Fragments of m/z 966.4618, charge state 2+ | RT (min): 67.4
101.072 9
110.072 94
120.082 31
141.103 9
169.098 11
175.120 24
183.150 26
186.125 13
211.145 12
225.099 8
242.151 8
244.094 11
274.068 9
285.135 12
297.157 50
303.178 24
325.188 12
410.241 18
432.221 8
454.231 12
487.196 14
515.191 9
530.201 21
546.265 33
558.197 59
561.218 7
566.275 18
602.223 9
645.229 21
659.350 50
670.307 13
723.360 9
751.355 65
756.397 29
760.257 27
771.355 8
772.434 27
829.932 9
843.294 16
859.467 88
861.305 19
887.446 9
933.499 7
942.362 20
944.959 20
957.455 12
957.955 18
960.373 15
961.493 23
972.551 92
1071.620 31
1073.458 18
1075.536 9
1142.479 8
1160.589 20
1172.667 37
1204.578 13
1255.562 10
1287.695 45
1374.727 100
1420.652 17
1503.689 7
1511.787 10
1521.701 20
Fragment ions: 101.072 immonium Q; 110.072 immonium H; 120.082 immonium F; 175.120 y1; 225.099 int. HS; 244.094 int. NE; 274.068 b2; 285.135 int. FH; 303.178 y2; 432.221 y3; 487.196 int. DFHS; 530.201 a4; 546.265 y4; 558.197 b4; 645.229 b5; 659.350 y5; 756.397 y13++; 760.257 b6; 772.434 y6; 829.932 y14++; 843.294 b7-H2O; 859.467 y7; 861.305 b7; 887.446 y15++; 942.362 b8-H2O; 957.455 prec-H2O++; 957.955 prec-NH3++; 960.373 b8; 972.551 y8; 1071.620 y9; 1073.458 b9; 1142.479 b10-H2O; 1172.667 y10; 1255.562 b11-H2O; 1287.695 y11; 1374.727 y12; 1511.787 y13
Hits:
#1 (carb)-DDFHSDTVLSILNEQR | very high
Formula: C81H126N24O31
Calculated monoisotopic mass: 1930.9021 Da
Precursor error: +3.6 ppm
Intensity explained: 71%
Protein: Zinc finger and BTB domain-containing protein 38 (ZBTB38, Q8NAP3)
Location: 12-27
Organism: Homo sapiens

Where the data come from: Material from Homo sapiens was analysed. Conditions of this sample: strain: U2OS; material: cells; method: Q Exactive HF; fraction: F1. The digesting enzyme was trypsin. Fragmentation: HCD.